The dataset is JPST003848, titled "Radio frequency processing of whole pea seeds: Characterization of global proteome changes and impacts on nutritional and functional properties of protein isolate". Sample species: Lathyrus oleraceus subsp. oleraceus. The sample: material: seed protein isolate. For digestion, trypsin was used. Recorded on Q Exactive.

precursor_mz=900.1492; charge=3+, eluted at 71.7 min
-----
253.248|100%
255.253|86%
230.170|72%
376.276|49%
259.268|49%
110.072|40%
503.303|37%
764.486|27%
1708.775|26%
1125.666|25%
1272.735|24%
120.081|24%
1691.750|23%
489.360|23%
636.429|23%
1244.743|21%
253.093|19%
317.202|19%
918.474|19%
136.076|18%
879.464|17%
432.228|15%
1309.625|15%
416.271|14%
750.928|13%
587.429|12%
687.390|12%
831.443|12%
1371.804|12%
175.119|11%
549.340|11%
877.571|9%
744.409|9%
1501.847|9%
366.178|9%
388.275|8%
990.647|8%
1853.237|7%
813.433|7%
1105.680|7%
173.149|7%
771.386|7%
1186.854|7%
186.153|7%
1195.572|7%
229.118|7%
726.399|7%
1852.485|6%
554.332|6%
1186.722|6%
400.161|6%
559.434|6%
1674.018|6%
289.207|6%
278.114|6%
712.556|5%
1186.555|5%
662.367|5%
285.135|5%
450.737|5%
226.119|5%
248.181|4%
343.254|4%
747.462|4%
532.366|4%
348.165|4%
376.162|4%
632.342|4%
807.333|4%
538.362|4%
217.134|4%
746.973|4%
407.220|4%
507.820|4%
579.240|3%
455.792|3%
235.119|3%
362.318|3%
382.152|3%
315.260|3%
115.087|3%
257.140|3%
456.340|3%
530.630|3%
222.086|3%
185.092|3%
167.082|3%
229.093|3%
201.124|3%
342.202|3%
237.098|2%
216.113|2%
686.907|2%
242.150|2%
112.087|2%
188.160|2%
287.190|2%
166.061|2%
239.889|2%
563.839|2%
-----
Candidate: (tmt)-SVSPSGSSYNNFHDLIQFIK(tmt) - 99%
Error: +3.3 ppm
From protein: Glycosyltransferase (KIW84_022956, A0A9D5BAL8)
Protein positions: 447-466
Organism: Pisum sativum
Peak identities: 376.276 y1; 489.360 y2; 636.429 y3; 764.486 y4; 877.571 y5; 990.647 y6; 1105.680 y7; 317.202 b1; 416.271 b2; 503.303 b3; 687.390 b5; 744.409 b6; 831.443 b7; 918.474 b8; 1195.572 b10; 1309.625 b11; 1708.775 b14; 747.462 y4-NH3; 1371.804 y9-H2O; 726.399 b6-H2O; 813.433 b7-H2O; 1691.750 b14-NH3; 289.207 a1; 388.275 a2; 342.202 int DLI; 366.178 int HDL; 376.162 int NNF; 400.161 int FHD; 579.240 int PSGSSY; 110.072 immonium H; 120.081 immonium F; 136.076 immonium Y; 230.170 tag ion